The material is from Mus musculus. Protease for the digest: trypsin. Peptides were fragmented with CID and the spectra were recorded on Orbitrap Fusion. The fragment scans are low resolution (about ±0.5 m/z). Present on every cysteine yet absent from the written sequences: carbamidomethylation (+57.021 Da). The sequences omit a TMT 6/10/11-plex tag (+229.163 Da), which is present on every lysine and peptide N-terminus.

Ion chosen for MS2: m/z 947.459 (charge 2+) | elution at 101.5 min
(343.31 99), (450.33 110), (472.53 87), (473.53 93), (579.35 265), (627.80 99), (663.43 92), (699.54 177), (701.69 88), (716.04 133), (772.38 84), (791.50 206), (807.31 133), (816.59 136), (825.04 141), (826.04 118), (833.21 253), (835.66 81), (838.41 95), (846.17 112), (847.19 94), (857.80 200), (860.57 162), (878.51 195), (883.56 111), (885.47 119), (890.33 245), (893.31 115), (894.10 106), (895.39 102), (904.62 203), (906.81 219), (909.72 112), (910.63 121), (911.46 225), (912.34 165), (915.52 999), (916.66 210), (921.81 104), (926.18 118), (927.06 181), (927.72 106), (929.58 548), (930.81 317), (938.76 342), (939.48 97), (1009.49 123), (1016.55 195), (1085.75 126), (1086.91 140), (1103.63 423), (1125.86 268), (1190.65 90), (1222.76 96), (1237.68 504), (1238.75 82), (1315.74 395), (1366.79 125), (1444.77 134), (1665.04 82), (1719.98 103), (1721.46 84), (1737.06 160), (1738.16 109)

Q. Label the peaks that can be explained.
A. 450.33 = y3; 579.35 = y4; 791.50 = y6; 878.51 = y7; 1009.49 = y8; 1366.79 = y11; 699.54 = b5; 885.47 = b6; 1016.55 = b7; 1103.63 = b8; 1315.74 = b10; 1444.77 = b11; 1719.98 = b13; 938.76 = p-H2O++

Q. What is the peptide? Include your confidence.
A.
1. GQLGNWMSPDEFQR: 0.99

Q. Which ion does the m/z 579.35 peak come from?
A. The peak at m/z 579.35 is y4: the last 4 residues (EFQR), charge 1+.

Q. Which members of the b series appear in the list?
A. b5, b6, b7, b8, b10, b11 and b13.

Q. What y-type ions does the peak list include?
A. y3, y4, y6, y7, y8 and y11.